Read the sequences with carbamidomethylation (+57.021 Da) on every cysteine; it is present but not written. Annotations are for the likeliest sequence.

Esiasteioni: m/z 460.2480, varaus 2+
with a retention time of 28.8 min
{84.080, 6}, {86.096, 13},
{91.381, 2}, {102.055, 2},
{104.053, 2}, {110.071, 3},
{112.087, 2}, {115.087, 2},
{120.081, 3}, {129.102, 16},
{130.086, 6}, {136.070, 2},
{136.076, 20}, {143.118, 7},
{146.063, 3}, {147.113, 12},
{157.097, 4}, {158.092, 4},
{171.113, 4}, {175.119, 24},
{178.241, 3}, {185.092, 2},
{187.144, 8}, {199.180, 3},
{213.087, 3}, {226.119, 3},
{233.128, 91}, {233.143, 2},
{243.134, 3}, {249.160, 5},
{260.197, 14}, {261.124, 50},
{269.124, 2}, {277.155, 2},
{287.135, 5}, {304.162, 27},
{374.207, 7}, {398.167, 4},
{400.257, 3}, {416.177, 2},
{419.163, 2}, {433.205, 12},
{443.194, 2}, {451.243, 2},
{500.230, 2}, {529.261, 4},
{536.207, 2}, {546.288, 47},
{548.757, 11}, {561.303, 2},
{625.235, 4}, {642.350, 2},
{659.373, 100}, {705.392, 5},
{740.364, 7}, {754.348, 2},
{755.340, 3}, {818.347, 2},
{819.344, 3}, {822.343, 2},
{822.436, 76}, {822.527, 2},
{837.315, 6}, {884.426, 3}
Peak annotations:
L/I immonium 86.096
E immonium 102.055
R-NH3 immonium 112.087
Y immonium 136.076
y1-NH3 158.092
y1 175.119
a2 233.128
internal LE 243.134
internal YI-CO 249.160
b2 261.124
internal YI 277.155
y2-NH3 287.135
y2 304.162
b3 374.207
y3-NH3 416.177
y3 433.205
prec-H2O^2 451.243
y4-NH3 529.261
y4 546.288
y5-NH3 642.350
y5 659.373
y6 822.436
Leading candidate: PYILEER
Conf.: 99%
Matched intensity: 74%
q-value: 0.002
Neutral mass: 918.481 Da
Peptide ends: one end was not made by the enzyme
Order taken from the database: none

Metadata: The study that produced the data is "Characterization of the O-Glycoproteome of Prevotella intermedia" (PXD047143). Species sampled: Prevotella intermedia ATCC 25611 = DSM 20706. The sample: strain: ATCC 25611. Protease used: trypsin. Peptides were fragmented with HCD and the spectra were recorded on Orbitrap Fusion Lumos.